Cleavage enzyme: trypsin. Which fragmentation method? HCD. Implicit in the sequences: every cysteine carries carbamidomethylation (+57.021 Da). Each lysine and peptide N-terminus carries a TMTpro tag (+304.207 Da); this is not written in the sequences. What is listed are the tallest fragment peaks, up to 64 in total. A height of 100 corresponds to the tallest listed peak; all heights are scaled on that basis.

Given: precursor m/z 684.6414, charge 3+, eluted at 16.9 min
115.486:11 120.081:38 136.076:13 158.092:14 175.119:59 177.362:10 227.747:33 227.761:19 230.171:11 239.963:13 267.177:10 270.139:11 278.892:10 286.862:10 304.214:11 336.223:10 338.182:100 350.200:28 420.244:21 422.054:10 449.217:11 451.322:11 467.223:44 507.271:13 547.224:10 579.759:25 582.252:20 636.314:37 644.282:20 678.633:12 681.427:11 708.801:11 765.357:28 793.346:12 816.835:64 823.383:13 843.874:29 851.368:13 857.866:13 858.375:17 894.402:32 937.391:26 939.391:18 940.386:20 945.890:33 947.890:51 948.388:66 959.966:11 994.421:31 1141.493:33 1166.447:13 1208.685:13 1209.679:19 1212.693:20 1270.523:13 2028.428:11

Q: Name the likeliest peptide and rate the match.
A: DSEEEFGSERDEYR
Reliability: 99%
Could also be: none close

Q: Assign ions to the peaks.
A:
120.08 imm. F
136.08 imm. Y
158.09 y(1)-NH3
175.12 y(1)
338.18 y(2)
420.24 b(1)
449.22 y(3)-H2O
467.22 y(3)
507.27 b(2)
579.76 y(9)²⁺
582.25 y(4)
636.31 b(3)
644.28 y(10)²⁺
678.63 parent-H2O³⁺
708.80 y(11)²⁺
765.36 b(4)
793.35 b(11)²⁺
816.84 y(13)²⁺
857.87 b(12)²⁺
894.40 b(5)
937.39 y(7)-NH3
939.39 b(13)²⁺
994.42 y(8)-NH3
1141.49 y(9)-NH3
1270.52 y(10)-NH3